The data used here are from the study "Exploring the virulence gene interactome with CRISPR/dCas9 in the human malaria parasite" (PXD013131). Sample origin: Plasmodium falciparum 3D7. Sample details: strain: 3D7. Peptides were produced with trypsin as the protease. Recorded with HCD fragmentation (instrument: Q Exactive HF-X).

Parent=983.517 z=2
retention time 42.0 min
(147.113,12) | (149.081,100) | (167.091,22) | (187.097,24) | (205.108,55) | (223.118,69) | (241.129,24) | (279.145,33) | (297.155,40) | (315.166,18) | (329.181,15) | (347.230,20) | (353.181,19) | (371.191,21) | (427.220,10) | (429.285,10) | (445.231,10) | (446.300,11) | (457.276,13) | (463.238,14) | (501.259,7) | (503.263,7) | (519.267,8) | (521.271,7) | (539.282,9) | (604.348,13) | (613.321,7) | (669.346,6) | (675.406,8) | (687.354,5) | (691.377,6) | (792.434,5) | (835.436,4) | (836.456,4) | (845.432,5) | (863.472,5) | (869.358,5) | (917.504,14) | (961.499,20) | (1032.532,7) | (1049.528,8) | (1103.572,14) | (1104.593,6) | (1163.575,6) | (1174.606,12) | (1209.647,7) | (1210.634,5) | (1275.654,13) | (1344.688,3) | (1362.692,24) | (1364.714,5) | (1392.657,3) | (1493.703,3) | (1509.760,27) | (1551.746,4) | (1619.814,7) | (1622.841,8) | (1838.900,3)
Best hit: KSQIFSTAADNQTQVSIK, 0.99
Molecular formula: C84H140N24O30; Matched intensity: 38%; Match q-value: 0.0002; Neutral mass: 1965.019 Da
Peak annotations: 147.113 is y1, 297.155 is QVS-H2O internal, 315.166 is QVS internal, 329.181 is SQI internal, 347.230 is y3, 429.285 is a4, 446.300 is y4, 457.276 is b4, 604.348 is b5, 675.406 is y6, 691.377 is b6, 792.434 is b7, 863.472 is b8, 917.504 is y8, 1032.532 is y9, 1049.528 is b10, 1103.572 is y10, 1163.575 is b11, 1174.606 is y11, 1275.654 is y12, 1344.688 is y13-H2O, 1362.692 is y13, 1392.657 is b13, 1509.760 is y14, 1619.814 is b15, 1622.841 is y15